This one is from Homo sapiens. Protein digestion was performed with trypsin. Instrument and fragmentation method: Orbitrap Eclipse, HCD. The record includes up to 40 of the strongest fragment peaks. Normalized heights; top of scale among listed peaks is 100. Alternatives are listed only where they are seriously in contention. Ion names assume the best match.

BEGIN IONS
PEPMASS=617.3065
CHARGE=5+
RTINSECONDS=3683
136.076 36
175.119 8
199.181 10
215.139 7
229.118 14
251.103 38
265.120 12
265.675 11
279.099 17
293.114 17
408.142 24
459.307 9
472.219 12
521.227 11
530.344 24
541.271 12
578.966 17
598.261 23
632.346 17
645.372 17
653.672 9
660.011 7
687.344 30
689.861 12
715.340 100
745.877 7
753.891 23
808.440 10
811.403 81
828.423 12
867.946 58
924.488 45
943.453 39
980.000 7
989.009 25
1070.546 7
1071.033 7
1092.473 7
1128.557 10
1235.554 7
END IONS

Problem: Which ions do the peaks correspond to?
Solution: 136.076 [Imm-Y], 175.119 [y1], 229.118 [internal ID], 251.103 [internal DY-CO], 265.120 [b5++], 265.675 [y5++], 279.099 [internal DY], 293.114 [internal YE], 408.142 [internal DYE], 459.307 [y4], 472.219 [b4], 521.227 [internal IDYE], 530.344 [y5], 541.271 [y14+++], 578.966 [y15+++], 598.261 [b6-H2O], 632.346 [y11++], 645.372 [y6], 687.344 [a7], 689.861 [y12++], 715.340 [b7], 753.891 [y13++], 808.440 [y7], 811.403 [y14++], 828.423 [b8], 867.946 [y15++], 924.488 [y16++], 943.453 [b9], 980.000 [y17-H2O++], 989.009 [y17++], 1070.546 [y18++], 1235.554 [b11]

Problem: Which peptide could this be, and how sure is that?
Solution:
1. RAEDGSVIDYELIDQDARDLYDAGVKR (prob. 0.99)

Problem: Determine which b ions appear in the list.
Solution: b4, b5, b7, b8, b9 and b11.